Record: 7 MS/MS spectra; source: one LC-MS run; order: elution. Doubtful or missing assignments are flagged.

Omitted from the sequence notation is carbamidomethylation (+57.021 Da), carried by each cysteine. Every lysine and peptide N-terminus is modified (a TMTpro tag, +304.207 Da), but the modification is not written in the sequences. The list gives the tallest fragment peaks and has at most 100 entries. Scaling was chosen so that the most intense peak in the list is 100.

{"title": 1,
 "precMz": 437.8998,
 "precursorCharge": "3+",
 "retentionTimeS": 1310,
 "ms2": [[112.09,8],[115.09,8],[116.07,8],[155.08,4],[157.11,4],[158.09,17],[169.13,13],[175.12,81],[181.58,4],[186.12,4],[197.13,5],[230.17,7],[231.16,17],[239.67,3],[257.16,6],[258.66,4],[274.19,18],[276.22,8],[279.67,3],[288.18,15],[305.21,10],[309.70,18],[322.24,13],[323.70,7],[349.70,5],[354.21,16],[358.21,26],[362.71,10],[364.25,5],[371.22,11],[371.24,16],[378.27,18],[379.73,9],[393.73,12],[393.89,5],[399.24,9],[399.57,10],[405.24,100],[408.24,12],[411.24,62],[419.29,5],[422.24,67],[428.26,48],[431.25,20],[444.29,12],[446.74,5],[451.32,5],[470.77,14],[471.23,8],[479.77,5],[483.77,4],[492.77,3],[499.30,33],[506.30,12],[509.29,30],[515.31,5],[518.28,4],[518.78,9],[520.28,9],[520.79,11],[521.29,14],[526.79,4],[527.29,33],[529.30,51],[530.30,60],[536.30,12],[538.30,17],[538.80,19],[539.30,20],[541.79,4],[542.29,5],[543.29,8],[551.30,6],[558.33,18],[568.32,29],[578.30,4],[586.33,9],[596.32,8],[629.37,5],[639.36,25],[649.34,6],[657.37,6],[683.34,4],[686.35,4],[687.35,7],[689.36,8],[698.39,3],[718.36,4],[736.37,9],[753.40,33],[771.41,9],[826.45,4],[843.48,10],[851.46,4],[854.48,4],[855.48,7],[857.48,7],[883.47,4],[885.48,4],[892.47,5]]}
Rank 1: RNAS[Phospho]AGPVR
Probability correct: 99%
Other contenders: none found
Identified fragments: 112.09 immonium R-NH3, 155.08 internal-GP, 157.11 y1-H2O+, 158.09 y1-NH3+, 169.13 internal-PV-CO, 175.12 y1+, 186.12 y3++, 197.13 internal-PV, 231.16 b1++, 257.16 y2-NH3+, 274.19 y2+, 279.67 b2-NH3++, 288.18 b2++, 305.21 tag ion, 323.70 b3++, 354.21 y3-NH3+, 358.21 b4-H3PO4++, 371.24 y3+, 393.73 b5-H3PO4++, 405.24 prec-H3PO4+++, 422.24 b6-H3PO4++, 428.26 y4+, 470.77 b7-H3PO4++, 471.23 b6++, 499.30 y5+, 558.33 b2-NH3+, 568.32 y6-H3PO4+, 629.37 b3-NH3+, 639.36 y7-H3PO4+, 753.40 y8-H3PO4+, 843.48 b6-H3PO4+

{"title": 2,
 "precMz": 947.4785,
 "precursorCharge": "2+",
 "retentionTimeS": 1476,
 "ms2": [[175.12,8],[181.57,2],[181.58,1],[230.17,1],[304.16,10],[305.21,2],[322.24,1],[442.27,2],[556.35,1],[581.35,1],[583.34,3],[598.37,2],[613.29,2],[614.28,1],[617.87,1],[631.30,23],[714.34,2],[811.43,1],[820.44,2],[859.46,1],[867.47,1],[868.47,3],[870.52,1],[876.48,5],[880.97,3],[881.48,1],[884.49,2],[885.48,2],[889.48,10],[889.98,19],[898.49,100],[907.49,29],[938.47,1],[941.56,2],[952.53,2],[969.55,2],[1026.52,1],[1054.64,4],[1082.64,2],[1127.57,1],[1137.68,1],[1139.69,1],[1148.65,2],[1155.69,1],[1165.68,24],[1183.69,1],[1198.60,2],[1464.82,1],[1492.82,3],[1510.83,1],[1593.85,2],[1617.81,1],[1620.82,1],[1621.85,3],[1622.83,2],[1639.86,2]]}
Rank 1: HRATGAALT[Phospho]PTEER
Probability correct: 99%
Other contenders: none found
Identified fragments: 175.12 y1+, 304.16 y2+, 305.21 tag ion, 442.27 b1+, 581.35 b2-NH3+, 583.34 b9-H3PO4++, 598.37 b2+, 613.29 y5-H2O+, 614.28 y5-NH3+, 631.30 y5+, 714.34 y6-H3PO4+, 811.43 b13-H3PO4++, 881.48 b6-NH3+, 898.49 prec-H3PO4++, 938.47 prec-H2O++, 941.56 a7+, 952.53 b7-NH3+, 969.55 b7+, 1026.52 y10-H3PO4+, 1054.64 a8+, 1082.64 b8+, 1127.57 y11-H3PO4+, 1165.68 b9-H3PO4+, 1198.60 y12-H3PO4+, 1492.82 b12-H3PO4+, 1621.85 b13-H3PO4+

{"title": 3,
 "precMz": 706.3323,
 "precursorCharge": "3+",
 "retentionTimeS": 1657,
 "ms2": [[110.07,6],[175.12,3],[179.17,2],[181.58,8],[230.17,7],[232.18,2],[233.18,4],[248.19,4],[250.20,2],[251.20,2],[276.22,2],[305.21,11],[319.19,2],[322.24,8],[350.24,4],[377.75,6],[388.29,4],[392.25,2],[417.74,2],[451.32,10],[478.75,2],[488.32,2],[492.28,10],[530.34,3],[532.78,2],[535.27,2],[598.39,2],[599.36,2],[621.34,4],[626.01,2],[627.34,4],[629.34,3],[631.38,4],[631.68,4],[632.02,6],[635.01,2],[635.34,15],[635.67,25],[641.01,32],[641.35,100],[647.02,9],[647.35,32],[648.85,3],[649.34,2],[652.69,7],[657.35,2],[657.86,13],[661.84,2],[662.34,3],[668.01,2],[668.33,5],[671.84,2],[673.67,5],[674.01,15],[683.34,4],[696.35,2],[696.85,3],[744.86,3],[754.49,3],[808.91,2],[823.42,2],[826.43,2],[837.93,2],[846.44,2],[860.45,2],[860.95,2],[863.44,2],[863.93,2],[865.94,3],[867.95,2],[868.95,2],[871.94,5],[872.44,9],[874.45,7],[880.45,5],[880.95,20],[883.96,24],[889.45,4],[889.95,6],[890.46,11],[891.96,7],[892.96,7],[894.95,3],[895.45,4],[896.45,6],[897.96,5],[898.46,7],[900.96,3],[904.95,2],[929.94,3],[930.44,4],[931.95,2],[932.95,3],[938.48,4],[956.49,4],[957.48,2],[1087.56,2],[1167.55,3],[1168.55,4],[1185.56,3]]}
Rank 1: S[Phospho]RS[Phospho]HSDNDRFK
Probability correct: 40%
Other contenders: SRS[Phospho]HS[Phospho]DNDRFK (prob. 25%); S[Phospho]RSHS[Phospho]DNDRFK (prob. 20%)
Identified fragments, taking the likeliest candidate: 110.07 immonium H, 305.21 tag ion, 377.75 y3++, 451.32 y1+, 492.28 y5++, 530.34 b2-H3PO4+, 598.39 y2+, 661.84 y8++, 673.67 prec-H3PO4+++, 696.35 y9-H3PO4++, 696.85 y9-H3PO4++ isotope, 754.49 y3+

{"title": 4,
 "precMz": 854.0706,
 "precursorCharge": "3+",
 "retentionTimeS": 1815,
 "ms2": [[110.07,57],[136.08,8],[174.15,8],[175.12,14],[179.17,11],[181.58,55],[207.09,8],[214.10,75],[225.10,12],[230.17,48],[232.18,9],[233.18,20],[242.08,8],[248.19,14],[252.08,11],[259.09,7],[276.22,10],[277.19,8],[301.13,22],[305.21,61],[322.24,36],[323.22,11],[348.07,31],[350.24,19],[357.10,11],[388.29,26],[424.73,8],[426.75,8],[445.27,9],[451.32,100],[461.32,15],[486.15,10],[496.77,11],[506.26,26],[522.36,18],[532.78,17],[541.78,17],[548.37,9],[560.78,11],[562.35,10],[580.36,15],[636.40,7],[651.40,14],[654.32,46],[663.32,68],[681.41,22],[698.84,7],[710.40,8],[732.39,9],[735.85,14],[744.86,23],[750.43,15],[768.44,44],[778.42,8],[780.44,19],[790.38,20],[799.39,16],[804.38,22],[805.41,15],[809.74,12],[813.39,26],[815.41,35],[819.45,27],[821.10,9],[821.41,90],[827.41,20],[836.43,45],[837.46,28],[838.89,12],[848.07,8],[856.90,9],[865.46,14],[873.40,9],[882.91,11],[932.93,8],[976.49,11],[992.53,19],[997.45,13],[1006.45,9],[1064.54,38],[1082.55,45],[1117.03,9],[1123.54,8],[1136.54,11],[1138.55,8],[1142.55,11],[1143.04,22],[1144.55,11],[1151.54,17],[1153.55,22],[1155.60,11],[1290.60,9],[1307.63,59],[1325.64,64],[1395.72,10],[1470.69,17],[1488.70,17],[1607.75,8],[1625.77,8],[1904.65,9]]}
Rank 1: RQQYSDQDYHSS[Phospho]TEK
Probability correct: 55%
Other contenders: RQQYSDQDYHS[Phospho]STEK (prob. 45%)
Identified fragments, taking the likeliest candidate: 110.07 immonium H, 136.08 immonium Y, 207.09 internal-HS-H2O, 225.10 internal-HS, 301.13 internal-YH, 305.21 tag ion, 451.32 y1+, 461.32 b1+, 532.78 b6-H2O++, 541.78 b6++, 562.35 y2-H2O+, 580.36 y2+, 654.32 b8-H2O++, 663.32 b8++, 681.41 y3+, 735.85 b9-H2O++, 744.86 b9++, 750.43 y4-H3PO4+, 804.38 b10-H2O++, 813.39 b10++, 821.41 prec-H3PO4+++, 837.46 y5-H3PO4+, 848.07 prec-H2O+++, 856.90 b11++, 873.40 y12-H3PO4++, 1006.45 b14-H3PO4++, 1064.54 b6-H2O+, 1082.55 b6+, 1307.63 b8-H2O+, 1325.64 b8+, 1470.69 b9-H2O+, 1488.70 b9+, 1607.75 b10-H2O+, 1625.77 b10+

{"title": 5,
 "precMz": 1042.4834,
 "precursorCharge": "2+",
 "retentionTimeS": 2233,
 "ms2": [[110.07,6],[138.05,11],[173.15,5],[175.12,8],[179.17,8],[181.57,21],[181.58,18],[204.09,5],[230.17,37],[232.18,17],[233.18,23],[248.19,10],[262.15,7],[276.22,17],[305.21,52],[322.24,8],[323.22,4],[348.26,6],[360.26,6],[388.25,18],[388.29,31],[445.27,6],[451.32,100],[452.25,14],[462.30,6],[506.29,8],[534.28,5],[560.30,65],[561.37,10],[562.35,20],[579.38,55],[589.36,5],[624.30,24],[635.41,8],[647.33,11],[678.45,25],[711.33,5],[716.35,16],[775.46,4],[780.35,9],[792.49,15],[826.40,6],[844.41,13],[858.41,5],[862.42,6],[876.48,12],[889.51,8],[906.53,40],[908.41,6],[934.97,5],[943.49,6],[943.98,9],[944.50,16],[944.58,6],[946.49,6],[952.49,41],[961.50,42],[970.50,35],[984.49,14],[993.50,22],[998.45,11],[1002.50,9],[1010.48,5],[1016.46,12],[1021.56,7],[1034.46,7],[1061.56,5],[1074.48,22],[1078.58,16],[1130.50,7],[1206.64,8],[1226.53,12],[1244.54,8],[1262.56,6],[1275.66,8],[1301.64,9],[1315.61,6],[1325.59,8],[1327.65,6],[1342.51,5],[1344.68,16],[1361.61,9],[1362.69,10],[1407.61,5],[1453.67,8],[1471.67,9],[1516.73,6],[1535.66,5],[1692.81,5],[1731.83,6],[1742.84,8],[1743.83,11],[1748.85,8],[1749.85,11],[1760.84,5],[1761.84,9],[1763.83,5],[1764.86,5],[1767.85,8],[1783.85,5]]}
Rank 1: M[Oxidation]GDSS[Phospho]QGDNNVQK
Probability correct: 95%
Other contenders: none found
Identified fragments: 305.21 tag ion, 445.27 b2-CH4SO+, 451.32 y1+, 452.25 b1+, 560.30 b3-CH4SO+, 561.37 y2-H2O+, 562.35 y2-NH3+, 579.38 y2+, 624.30 b3+, 647.33 b4-CH4SO+, 678.45 y3+, 711.33 b4+, 775.46 y4-NH3+, 780.35 b5-H3PO4+, 792.49 y4+, 889.51 y5-NH3+, 906.53 y5+, 908.41 b6-H3PO4+, 993.50 prec-H3PO4++, 1010.48 prec-CH4SO++, 1021.56 y6+, 1061.56 y7-NH3+, 1078.58 y7+, 1206.64 y8+, 1275.66 y9-H3PO4+, 1362.69 y10-H3PO4+, 1407.61 b11-H3PO4+, 1535.66 b12-H3PO4+

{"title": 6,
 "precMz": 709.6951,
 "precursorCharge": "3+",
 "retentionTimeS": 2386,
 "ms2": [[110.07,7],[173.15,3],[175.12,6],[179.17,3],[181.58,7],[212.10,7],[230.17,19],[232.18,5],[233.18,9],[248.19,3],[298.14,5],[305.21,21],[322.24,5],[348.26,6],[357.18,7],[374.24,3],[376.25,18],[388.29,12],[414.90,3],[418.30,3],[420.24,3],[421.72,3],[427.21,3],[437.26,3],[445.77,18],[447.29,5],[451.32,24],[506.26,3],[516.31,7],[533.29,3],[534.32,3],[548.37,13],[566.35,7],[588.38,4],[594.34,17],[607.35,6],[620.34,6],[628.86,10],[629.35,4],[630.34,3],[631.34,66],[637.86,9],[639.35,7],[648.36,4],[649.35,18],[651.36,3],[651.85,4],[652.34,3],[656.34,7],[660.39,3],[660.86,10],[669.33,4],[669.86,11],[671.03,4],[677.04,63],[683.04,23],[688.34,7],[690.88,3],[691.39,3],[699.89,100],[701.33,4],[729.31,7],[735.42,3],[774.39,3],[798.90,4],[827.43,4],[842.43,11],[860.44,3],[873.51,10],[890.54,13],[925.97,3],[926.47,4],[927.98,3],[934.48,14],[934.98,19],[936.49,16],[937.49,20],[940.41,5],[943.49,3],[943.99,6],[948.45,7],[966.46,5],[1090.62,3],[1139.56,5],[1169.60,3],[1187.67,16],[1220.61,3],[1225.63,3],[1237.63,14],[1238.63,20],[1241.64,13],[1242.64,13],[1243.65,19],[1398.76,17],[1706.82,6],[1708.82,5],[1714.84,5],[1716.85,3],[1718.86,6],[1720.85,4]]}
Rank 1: AAS[Phospho]DPNPAEPARDK
Probability correct: 99%
Other contenders: none found
Identified fragments: 212.10 internal-PN, 298.14 internal-PAE, 305.21 tag ion, 348.26 a1+, 376.25 b1+, 437.26 y5-NH3++, 445.77 y5++, 447.29 b2+, 451.32 y1+, 516.31 b3-H3PO4+, 566.35 y2+, 594.34 y8++, 631.34 b4-H3PO4+, 651.36 y9++, 677.04 prec-H3PO4+++, 690.88 y10-H2O++, 691.39 y10-H2O++ isotope, 699.89 y10++, 729.31 b4+, 827.43 y13-H3PO4++, 842.43 b6-H3PO4+, 873.51 y5-NH3+, 890.54 y5+, 940.41 b6+, 1090.62 y7+, 1139.56 b9-H3PO4+, 1187.67 y8+, 1398.76 y10+

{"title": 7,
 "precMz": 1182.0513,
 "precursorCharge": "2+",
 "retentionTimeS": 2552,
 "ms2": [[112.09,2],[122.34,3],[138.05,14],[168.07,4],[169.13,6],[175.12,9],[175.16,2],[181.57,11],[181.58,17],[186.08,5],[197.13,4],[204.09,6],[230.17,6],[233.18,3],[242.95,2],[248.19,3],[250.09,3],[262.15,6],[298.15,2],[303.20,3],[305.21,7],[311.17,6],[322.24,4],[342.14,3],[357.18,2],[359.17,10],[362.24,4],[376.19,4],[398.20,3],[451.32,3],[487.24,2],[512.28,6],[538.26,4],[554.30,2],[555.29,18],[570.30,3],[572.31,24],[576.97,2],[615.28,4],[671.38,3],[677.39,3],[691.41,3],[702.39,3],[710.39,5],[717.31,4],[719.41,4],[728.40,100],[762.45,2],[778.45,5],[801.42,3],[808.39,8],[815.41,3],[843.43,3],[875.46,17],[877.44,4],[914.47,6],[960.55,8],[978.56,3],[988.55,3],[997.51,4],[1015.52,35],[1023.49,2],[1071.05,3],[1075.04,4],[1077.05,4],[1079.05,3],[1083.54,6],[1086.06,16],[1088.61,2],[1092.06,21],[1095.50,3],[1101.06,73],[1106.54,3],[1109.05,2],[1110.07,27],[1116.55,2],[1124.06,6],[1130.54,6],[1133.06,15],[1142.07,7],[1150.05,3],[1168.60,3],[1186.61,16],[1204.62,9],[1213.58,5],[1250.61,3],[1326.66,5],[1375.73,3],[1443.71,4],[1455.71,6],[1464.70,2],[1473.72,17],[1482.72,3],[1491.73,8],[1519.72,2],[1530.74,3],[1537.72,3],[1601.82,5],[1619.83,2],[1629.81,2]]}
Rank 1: GSNRSS[Phospho]LM[Oxidation]DTADGVPVNSR
Probability correct: 65%
Other contenders: GSNRS[Phospho]SLM[Oxidation]DTADGVPVNSR (prob. 35%)
Identified fragments, taking the likeliest candidate: 112.09 immonium R-NH3, 175.12 y1+, 262.15 y2+, 305.21 tag ion, 311.17 internal-PVN, 359.17 y3-NH3+, 362.24 b1+, 376.19 y3+, 398.20 internal-PVNS, 554.30 y5-H2O+, 555.29 y5-NH3+, 572.31 y5+, 671.38 y6+, 691.41 a4+, 702.39 b4-NH3+, 710.39 y7-H2O+, 719.41 b4+, 728.40 y7+, 843.43 y8+, 875.46 b6-H3PO4+, 914.47 y9+, 988.55 b7-H3PO4+, 997.51 y10-H2O+, 1015.52 y10+, 1130.54 y11+, 1133.06 prec-H3PO4++, 1150.05 prec-CH4SO++, 1213.58 y12-CH4SO+, 1250.61 b9-H3PO4+, 1326.66 y13-CH4SO+, 1537.72 b12-H3PO4+

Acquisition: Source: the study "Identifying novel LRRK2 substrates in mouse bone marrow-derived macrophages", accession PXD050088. The sample material stems from Mus musculus. Experimental condition: material: bone marrow-derived macrophages. Digest: trypsin. Setup: Orbitrap Eclipse, HCD.